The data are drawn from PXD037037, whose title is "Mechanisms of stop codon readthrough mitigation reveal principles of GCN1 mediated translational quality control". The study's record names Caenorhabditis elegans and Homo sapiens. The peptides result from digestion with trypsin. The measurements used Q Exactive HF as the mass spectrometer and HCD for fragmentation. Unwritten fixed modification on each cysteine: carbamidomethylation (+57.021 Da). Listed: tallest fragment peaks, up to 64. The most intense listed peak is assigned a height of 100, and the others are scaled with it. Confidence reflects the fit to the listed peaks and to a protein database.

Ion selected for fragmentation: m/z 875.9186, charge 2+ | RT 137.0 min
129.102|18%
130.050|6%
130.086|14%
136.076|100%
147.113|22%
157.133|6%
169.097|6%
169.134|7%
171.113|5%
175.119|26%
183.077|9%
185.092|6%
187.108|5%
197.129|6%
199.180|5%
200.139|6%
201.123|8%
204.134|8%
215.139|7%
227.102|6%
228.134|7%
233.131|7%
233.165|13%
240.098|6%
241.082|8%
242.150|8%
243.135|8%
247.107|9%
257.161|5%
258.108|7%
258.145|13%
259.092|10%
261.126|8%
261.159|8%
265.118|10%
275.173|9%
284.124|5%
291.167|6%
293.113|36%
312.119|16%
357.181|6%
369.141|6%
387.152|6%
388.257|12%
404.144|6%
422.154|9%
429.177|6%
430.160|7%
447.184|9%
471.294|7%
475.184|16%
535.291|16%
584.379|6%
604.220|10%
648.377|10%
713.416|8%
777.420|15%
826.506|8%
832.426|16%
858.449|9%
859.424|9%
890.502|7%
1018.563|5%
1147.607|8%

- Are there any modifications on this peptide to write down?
  Yes, as follows: cyclisation to pyroglutamate on the N-terminus and oxidation on M11.

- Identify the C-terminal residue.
  Lysine (K)

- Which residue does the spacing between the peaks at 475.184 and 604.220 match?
  A difference of 129.036 is observed; it matches glutamate (E), residue mass 129.043.

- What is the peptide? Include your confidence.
    [-17.0265]-QAEYEEQIEIM[+15.9949]LQK, 99%

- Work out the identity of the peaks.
  129.102 y1-H2O, 130.086 y1-NH3, 136.076 imm(Y), 147.113 y1, 183.077 b2, 215.139 int. IE-CO, 233.131 int. IM[+15.9949]-CO, 240.098 int. EQ-H2O, 241.082 int. EE-H2O, 242.150 int. QI, 243.135 int. IE, 257.161 y2-H2O, 258.108 int. EQ, 258.145 y2-NH3, 259.092 int. EE, 261.126 int. IM[+15.9949], 265.118 int. EY-CO, 275.173 y2, 284.124 a3, 293.113 int. EY, 312.119 b3, 369.141 int. EEQ-H2O, 387.152 int. EEQ, 388.257 y3, 404.144 int. EYE-H2O, 422.154 int. EYE, 471.294 y4-CH4SO, 475.184 b4, 535.291 y4, 584.379 y5-CH4SO, 604.220 b5, 648.377 y5, 713.416 y6-CH4SO, 777.420 y6, 826.506 y7-CH4SO, 890.502 y7, 1018.563 y8, 1147.607 y9